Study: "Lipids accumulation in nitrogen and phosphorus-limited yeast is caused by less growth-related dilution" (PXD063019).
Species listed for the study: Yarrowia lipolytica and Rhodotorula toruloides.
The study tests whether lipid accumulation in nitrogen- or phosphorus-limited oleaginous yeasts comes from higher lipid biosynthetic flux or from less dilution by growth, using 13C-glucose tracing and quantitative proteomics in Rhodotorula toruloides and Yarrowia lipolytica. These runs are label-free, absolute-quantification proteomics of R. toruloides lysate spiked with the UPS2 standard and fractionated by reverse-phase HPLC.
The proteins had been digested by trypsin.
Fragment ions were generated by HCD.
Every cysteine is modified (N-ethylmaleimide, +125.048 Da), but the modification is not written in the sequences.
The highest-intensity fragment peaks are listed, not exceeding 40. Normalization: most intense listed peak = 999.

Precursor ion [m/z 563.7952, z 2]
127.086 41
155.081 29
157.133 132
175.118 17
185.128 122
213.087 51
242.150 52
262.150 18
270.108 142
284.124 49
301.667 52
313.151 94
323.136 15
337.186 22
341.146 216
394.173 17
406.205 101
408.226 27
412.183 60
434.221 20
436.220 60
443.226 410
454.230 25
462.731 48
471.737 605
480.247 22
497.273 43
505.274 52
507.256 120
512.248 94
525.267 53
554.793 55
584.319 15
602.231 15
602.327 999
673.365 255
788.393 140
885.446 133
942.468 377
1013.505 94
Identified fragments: {"y1 +R": 175.12, "y2 +S": 262.15, "y4 +GS": 406.21, "y5 +V": 505.27, "y6 +P": 602.33, "y6^2+": 301.67, "y7 +A": 673.37, "y7^2+": 337.19, "y8 +D": 788.39, "y9 +P": 885.45, "y9^2+": 443.23, "y10 +G": 942.47, "y10^2+": 471.74, "y11 +A": 1013.51, "y11^2+": 507.26, "b2 +LA": 185.13, "b3 +G": 242.15, "b5 +PD": 454.23, "b6 +A": 525.27, "y6-H2O": 584.32, "y9-H2O^2+": 434.22, "y10-H2O^2+": 462.73, "b5-H2O": 436.22, "a2": 157.13, "a6": 497.27, "parent-H2O^2+": 554.79, "int GP-CO": 127.09, "int GP": 155.08, "int PD": 213.09, "int GPD": 270.11, "int PDA": 284.12, "int AGPD": 341.15, "int PDAPV": 480.25}
Ranking:
1. LAGPDAPVGSSR [99%]
Elemental formula: C47H79N15O17 | Bond coverage: 10 of 11 | Measured neutral mass: 1125.576 Da | Residues whose order the peaks leave open: G9-S10